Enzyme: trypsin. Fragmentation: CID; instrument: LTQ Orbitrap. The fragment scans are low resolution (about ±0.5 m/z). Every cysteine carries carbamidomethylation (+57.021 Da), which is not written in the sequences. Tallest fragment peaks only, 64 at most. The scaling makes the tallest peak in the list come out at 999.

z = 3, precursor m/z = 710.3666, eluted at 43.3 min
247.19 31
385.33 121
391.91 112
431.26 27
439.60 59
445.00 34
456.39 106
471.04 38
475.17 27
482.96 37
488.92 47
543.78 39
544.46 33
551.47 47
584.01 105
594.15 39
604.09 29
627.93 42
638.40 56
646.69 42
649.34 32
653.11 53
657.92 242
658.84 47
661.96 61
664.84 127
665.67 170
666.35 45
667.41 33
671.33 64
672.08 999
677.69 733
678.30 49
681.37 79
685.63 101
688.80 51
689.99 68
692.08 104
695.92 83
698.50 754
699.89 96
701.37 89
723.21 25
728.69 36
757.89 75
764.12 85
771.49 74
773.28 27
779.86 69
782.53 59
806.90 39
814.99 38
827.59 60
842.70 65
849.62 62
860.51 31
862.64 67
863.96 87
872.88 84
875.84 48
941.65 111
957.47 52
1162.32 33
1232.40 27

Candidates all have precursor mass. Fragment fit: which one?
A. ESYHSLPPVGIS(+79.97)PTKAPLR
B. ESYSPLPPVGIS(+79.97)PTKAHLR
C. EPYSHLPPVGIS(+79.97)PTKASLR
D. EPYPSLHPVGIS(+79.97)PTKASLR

A, sequence ESYHSLPPVGIS(+79.97)PTKAPLR. Matches among the b and y ions: 15 for A, 5 for B, 2 for C and 2 for D.

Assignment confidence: secure, 98%
Peak annotations: p-H3PO4³⁺ at 677.69, y13-H3PO4²⁺ at 657.92, b12-H2O²⁺ at 665.67, y3 at 385.33, y7²⁺ at 391.91, y4 at 456.39, y6 at 685.63, b16-H2O²⁺ at 863.96, b16²⁺ or b17-H3PO4²⁺ at 872.88, y7 at 782.53, y16²⁺ at 875.84, y9-H3PO4²⁺ at 482.96